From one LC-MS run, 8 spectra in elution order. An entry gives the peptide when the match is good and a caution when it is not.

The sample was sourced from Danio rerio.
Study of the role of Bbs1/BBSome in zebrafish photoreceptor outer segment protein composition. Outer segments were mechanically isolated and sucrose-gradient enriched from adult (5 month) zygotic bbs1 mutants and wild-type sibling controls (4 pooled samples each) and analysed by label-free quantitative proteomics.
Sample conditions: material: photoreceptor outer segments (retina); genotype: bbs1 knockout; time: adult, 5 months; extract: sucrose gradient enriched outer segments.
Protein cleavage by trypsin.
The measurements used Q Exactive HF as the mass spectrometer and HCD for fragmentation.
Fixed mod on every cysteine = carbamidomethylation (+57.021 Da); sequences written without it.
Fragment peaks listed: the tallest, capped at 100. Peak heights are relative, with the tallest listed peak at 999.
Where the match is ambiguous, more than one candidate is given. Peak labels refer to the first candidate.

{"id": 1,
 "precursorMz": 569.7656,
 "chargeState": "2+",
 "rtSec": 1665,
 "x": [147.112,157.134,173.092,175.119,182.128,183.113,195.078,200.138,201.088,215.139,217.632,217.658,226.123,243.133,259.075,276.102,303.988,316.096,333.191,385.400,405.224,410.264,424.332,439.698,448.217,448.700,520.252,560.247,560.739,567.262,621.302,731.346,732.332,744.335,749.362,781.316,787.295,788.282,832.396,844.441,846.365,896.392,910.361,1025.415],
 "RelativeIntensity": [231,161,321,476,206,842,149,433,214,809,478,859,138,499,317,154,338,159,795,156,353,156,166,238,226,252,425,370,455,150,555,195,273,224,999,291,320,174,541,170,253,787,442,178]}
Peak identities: 175.119 (y1); 215.139 (a2); 243.133 (b2); 405.224 (y3); 439.698 (y7-H2O²⁺); 448.700 (y7²⁺); 520.252 (y4); 621.302 (y5); 731.346 (y6-H2O); 732.332 (y6-NH3); 749.362 (y6); 832.396 (y7-CH4SO); 896.392 (y7)
Candidates:
#1 IEM(+15.99)QTDMVR - 99%
Modifications: oxidation on M3
Molecular formula: C45H79N13O17S2
Precursor error: +0.7 ppm
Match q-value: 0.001
Stretches of unproven order: I1-E2, M7-V8

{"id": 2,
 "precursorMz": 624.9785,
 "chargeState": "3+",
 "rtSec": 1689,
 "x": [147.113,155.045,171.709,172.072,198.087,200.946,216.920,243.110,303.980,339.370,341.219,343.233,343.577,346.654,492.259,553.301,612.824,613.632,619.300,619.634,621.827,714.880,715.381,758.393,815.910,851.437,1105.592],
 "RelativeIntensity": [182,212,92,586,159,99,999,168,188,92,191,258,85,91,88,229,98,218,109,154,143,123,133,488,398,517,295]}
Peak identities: 147.113 (y1); 155.045 (b2-NH3); 172.072 (b2); 243.110 (b3); 343.233 (y3); 553.301 (y10²⁺); 612.824 (y11-H2O²⁺); 619.300 (parent-NH3³⁺); 619.634 (parent-NH3³⁺+i); 621.827 (y11²⁺); 714.880 (y13²⁺); 715.381 (y13²⁺+i); 758.393 (y14²⁺); 815.910 (y15²⁺); 851.437 (y16²⁺); 1105.592 (y10)
Candidates:
#1 GNADSSVHPQHGETLPVK - 90%
Modifications: none
Molecular formula: C79H125N25O28
Precursor error: +0.6 ppm
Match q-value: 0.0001
Stretches of unproven order: G1-N2, S6-V7, P9-L15, P16-V17

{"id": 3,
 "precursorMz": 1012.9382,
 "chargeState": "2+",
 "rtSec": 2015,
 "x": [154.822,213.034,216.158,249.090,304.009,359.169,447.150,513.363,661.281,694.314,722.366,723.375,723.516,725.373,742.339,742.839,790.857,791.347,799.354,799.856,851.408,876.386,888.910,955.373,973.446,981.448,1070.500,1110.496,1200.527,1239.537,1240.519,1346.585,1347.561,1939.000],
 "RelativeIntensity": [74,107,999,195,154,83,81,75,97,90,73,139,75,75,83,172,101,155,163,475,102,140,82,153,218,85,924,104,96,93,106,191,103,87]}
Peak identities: 249.090 (b2); 447.150 (b4-H2O); 661.281 (b6-H2O); 876.386 (y8); 955.373 (b8); 973.446 (y9); 1070.500 (y10); 1346.585 (y12)
Candidates:
#1 M(+15.99)TSETLM(+15.99)EPPPETADKTD - 90%
Modifications: oxidation on M1 and oxidation on M7
Molecular formula: C82H133N19O36S2
Precursor error: +0.8 ppm
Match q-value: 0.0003
Stretches of unproven order: M1-T2, S3-L6, M7-E8, P11-D18

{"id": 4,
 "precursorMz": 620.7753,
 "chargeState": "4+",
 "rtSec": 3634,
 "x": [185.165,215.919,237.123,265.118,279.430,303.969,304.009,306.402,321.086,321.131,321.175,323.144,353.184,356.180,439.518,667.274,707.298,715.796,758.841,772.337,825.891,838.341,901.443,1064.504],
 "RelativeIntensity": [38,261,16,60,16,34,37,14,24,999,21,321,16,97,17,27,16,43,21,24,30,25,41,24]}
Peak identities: 667.274 (b11²⁺); 715.796 (b12²⁺); 772.337 (b13²⁺); 838.341 (y6)
Candidates:
#1 NPDFHGFHHDEPIVDEWNM(+15.99)K - 60%

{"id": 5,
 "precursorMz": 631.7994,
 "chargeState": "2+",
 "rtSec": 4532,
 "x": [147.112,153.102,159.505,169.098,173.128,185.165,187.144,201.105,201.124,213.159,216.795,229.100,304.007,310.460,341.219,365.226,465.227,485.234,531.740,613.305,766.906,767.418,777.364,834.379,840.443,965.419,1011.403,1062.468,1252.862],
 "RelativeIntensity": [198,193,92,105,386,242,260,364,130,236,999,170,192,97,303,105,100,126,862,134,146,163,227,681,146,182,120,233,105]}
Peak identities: 147.112 (y1); 173.128 (a2); 201.124 (b2); 531.740 (y9²⁺); 777.364 (y6); 834.379 (y7); 965.419 (y8); 1062.468 (y9)
Candidates:
#1 SLPMGPSEWMK - 99%
Modifications: none
Molecular formula: C56H87N13O16S2
Precursor error: +0.6 ppm
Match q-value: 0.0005
Stretches of unproven order: S1-L2, P6-M10

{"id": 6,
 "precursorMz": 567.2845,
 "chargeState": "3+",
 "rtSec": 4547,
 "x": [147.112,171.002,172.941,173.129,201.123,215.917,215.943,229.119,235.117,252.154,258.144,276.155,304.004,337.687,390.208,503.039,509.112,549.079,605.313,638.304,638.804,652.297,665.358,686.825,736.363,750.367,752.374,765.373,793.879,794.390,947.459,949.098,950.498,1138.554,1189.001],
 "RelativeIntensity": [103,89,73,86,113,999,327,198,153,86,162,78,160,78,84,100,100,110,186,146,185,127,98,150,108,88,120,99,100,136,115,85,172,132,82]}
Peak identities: 147.112 (y1); 201.123 (a2); 229.119 (b2); 258.144 (y2-H2O); 276.155 (y2); 605.313 (y5); 638.304 (y11²⁺); 638.804 (y11²⁺+i); 686.825 (y12²⁺); 736.363 (y13²⁺); 750.367 (b7); 752.374 (y6); 793.879 (y14²⁺); 950.498 (y8); 1138.554 (y10)
Candidates:
#1 LDVPHGMPTFESIEK - 99%
Modifications: none
Molecular formula: C76H118N18O24S
Precursor error: +1.7 ppm
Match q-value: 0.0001
Stretches of unproven order: G6-M7, P8-T9, E11-I13

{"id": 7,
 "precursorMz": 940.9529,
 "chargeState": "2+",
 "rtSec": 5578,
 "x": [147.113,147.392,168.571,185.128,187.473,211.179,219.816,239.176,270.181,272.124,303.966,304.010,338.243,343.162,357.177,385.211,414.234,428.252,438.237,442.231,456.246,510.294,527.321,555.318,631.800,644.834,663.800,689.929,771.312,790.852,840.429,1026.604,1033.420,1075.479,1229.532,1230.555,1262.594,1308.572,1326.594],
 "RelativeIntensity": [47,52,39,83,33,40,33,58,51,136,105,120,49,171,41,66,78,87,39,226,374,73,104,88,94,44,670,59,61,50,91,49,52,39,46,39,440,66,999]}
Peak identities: 147.113 (y1); 185.128 (b2); 272.124 (internal VDG); 343.162 (internal AVDG); 428.252 (a5); 438.237 (b5-H2O); 456.246 (b5); 527.321 (a6); 555.318 (b6); 631.800 (y11-CH4SO²⁺); 663.800 (y11²⁺); 771.312 (y6); 790.852 (y14-NH3²⁺); 1033.420 (y8); 1229.532 (y10); 1262.594 (y11-CH4SO); 1308.572 (y11-H2O); 1326.594 (y11)
Candidates:
#1 IAVDGVPPVFDMMM(+15.99)SQK - 35%
#2 IAVDGVPPVFDMM(+15.99)MSQK - 30%
#3 IAVDGVPPVFDM(+15.99)MMSQK - 25%
The site of the modification is ambiguous.

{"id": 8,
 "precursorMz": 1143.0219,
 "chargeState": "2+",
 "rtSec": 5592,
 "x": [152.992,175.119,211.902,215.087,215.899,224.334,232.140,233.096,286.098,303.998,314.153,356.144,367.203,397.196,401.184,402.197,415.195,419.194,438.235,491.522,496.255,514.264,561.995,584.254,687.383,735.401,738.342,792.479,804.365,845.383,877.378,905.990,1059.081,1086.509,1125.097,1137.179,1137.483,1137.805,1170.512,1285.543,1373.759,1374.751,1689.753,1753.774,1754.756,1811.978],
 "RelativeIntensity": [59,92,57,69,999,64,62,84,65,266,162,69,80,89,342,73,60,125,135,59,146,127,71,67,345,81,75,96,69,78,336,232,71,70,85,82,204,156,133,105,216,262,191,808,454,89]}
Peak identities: 175.119 (y1); 215.087 (b2-H2O); 233.096 (b2); 314.153 (b3-H2O); 356.144 (internal PEE); 401.184 (b4-H2O); 419.194 (b4); 514.264 (b5-H2O); 584.254 (internal PEELD); 738.342 (y6); 845.383 (y15-CH4SO²⁺); 877.378 (y15²⁺); 1170.512 (y10); 1285.543 (y11); 1689.753 (y15-CH4SO); 1753.774 (y15)
Candidates:
#1 MTVSIPEELDGLM(+15.99)DEAAYER - 90%
Modifications: oxidation on M13
Molecular formula: C96H153N23O37S2
Precursor error: +2.3 ppm
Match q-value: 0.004
Stretches of unproven order: M1-T2, V3-S4, P6-L9, G11-D14, E15-E19